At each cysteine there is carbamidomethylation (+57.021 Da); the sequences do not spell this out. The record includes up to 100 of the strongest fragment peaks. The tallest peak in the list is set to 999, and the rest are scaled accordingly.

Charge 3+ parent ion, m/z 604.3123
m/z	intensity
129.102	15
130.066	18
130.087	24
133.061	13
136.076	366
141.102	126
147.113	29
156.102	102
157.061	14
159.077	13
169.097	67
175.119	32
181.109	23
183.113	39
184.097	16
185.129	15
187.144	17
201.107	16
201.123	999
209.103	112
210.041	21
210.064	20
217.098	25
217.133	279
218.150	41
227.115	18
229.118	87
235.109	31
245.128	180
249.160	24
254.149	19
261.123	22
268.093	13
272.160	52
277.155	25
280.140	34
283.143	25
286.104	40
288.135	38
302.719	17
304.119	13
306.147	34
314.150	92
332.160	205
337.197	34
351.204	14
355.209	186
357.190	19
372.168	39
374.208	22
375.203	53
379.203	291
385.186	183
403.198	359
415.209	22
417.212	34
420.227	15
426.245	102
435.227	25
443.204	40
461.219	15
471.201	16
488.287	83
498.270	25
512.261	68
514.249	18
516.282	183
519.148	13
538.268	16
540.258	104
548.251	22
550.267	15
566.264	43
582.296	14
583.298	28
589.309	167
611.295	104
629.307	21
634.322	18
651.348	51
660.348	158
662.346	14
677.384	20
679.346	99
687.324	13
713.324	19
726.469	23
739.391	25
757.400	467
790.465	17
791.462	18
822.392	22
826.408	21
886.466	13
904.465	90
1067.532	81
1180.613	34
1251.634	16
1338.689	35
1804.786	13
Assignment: DIPFSAIYFPAYAHAK (0.99)
Elemental formula: C89H123N19O22; Theoretical neutral mass: 1809.9090 Da; Precursor error: +3.3 ppm; Intensity explained: 79%; Backbone bonds with an ion: 12 of 15; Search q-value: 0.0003; Residues whose order the peaks leave open: D1-I2, P3-F4, S5-A6
Explained peaks: 129.102: y1-H2O, 130.087: y1-NH3, 136.076: immonium Y, 141.102: int PA-CO, 147.113: y1, 159.077: int SA, 169.097: int PA, 181.109: int AH-CO, 185.129: int AI, 201.123: a2, 209.103: int AH, 217.098: int FS-H2O, 217.133: int PF-CO, 218.150: y2, 229.118: b2, 235.109: int FS, 245.128: int PF, 249.160: int IY-CO, 254.149: int SAI-H2O, 272.160: int SAI, 277.155: int IY, 280.140: int AHA, 288.135: int FSA-H2O, 306.147: int FSA, 314.150: int PFS-H2O, 332.160: int PFS, 337.197: y3-H2O, 355.209: y3, 372.168: int YAH, 379.203: y7(2+), 403.198: int PFSA, 426.245: y4, 435.227: int SAIY, 443.204: int AYAH, 516.282: int PFSAI, 540.258: int PAYAH, 582.296: y10-NH3(2+), 589.309: y5, 611.295: int PAYAHA, 660.348: y6, 679.346: int PFSAIY, 757.400: y7, 904.465: y8, 1067.532: y9, 1180.613: y10, 1338.689: y12

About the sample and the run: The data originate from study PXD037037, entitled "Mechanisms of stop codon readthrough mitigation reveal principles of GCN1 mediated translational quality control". The study covers Caenorhabditis elegans and Homo sapiens. Digestion was done with trypsin. Instrument: Q Exactive HF (fragmentation by HCD).